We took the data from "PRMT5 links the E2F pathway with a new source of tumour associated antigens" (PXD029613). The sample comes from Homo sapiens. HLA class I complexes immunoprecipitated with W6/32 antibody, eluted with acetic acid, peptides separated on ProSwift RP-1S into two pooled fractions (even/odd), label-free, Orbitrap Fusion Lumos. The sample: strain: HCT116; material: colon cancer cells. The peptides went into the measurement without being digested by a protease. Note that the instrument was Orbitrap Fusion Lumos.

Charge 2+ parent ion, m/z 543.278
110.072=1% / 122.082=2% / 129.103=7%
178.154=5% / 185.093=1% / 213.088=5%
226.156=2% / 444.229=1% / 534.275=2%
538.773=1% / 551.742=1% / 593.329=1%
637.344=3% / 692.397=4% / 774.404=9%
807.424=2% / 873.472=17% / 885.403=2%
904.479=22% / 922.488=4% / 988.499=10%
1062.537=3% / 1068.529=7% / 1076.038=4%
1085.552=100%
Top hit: PDVHRNGKY - near certain
Theoretical neutral mass: 1084.5414 Da
Matched intensity: 79%
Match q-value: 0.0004
Species: Homo sapiens
Observed mass: 1084.541 Da
Order not fixed by the main ion series: R5-K8
Fragment annotation: 110.072 [imm H]; 185.093 [a2]; 213.088 [b2]; 444.229 [b8-NH3++]; 534.275 [prec-H2O++]; 637.344 [y5]; 774.404 [y6]; 873.472 [y7]; 904.479 [b8]; 988.499 [y8]; 1085.552 [prec]